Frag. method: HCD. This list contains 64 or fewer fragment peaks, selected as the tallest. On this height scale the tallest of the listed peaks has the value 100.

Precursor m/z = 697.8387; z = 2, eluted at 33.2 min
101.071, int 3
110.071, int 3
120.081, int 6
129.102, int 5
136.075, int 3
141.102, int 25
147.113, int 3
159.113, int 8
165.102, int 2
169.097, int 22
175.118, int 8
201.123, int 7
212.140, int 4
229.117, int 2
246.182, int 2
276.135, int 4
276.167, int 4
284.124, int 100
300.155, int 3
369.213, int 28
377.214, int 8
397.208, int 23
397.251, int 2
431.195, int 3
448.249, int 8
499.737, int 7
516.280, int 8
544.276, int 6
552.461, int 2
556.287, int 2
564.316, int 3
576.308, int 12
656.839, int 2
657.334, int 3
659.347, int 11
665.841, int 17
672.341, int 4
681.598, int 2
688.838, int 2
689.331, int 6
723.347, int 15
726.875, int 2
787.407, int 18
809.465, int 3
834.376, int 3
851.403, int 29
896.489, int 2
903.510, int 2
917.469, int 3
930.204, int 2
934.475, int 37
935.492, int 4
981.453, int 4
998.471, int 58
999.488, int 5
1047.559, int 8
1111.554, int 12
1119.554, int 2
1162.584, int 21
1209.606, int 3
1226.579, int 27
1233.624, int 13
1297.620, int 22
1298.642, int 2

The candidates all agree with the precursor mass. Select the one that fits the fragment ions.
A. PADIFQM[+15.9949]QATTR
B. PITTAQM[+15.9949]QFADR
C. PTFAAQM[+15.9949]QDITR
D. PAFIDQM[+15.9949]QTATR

A, namely PADIFQM[+15.9949]QATTR.

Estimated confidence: 0.99
Matched peaks:
ion	m/z
immonium Q	101.07
immonium F	120.08
a2	141.10
b2	169.10
y1	175.12
int DI-CO	201.12
int DI	229.12
int FQ	276.14
y2	276.17
b3	284.12
int ADI	300.16
a4	369.21
y3	377.21
b4	397.21
y4	448.25
y8 2+	499.74
a5	516.28
b5	544.28
y9 2+	556.29
y5	576.31
y6-CH4SO	659.35
prec-CH4SO 2+	665.84
b6	672.34
prec-H2O 2+	688.84
prec-NH3 2+	689.33
y6	723.35
y7-CH4SO	787.41
y7-NH3	834.38
y7	851.40
y8-CH4SO	934.48
y8-NH3	981.45
y8	998.47
y9-CH4SO	1047.56
y9	1111.55
y10-CH4SO	1162.58
y10	1226.58
y11-CH4SO	1233.62
y11	1297.62